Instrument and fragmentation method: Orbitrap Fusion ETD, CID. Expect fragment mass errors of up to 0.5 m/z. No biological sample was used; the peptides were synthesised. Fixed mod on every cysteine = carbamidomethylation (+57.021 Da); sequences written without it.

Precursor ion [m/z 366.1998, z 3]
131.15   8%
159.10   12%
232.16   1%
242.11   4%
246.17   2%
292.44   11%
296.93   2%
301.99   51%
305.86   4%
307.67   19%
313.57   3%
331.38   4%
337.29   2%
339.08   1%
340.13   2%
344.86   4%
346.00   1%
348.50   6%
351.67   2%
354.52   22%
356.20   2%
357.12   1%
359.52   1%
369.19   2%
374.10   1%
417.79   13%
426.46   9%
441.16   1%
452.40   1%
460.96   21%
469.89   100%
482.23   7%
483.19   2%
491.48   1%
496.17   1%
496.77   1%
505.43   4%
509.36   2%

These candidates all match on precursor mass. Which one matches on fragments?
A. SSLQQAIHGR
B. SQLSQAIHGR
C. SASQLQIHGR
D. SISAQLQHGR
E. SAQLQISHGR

Answer: C, SASQLQIHGR. b and y ion matches: 5 for A, 6 for B, 11 for C, 6 for D and 5 for E.

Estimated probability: 99%
Assignments:
m/z 369.19: y3
m/z 482.23: y4
m/z 305.86: y5^2
m/z 426.46: y7^2
m/z 469.89: y8^2
m/z 505.43: y9^2
m/z 159.10: b2
m/z 460.96: y8-18^2
m/z 131.15: a2
m/z 483.19: y4 13C